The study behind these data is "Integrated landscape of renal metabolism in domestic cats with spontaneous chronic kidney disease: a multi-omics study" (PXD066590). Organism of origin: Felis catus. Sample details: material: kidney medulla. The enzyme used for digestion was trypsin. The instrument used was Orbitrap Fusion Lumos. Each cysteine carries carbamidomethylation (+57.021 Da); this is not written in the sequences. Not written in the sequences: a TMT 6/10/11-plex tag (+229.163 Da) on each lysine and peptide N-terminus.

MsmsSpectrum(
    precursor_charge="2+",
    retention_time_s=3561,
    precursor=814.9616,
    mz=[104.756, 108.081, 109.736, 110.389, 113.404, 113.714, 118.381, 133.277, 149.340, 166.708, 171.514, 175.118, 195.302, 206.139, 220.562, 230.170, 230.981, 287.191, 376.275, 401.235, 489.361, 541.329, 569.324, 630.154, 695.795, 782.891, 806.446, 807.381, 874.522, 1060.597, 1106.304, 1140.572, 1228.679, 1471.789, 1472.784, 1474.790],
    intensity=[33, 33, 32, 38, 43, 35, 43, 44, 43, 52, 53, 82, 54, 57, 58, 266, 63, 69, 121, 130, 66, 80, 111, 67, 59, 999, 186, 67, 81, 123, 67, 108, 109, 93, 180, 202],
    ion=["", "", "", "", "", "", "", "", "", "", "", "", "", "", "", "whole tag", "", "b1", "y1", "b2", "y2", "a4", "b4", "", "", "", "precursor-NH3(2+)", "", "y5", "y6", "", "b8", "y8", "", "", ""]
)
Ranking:
1) GNPAWQEQLK | secure
Molecular formula: C68[13C]8H119N17[15N]2O20
Theoretical neutral mass: 1627.9088 Da
Precursor error: -0.1 ppm
Explained intensity: 37%
Backbone bonds with an ion: 6 of 9
Species: Felis catus
Precursor neutral mass: 1627.909 Da
Residues the ladder does not order: P3-A4, Q6-Q8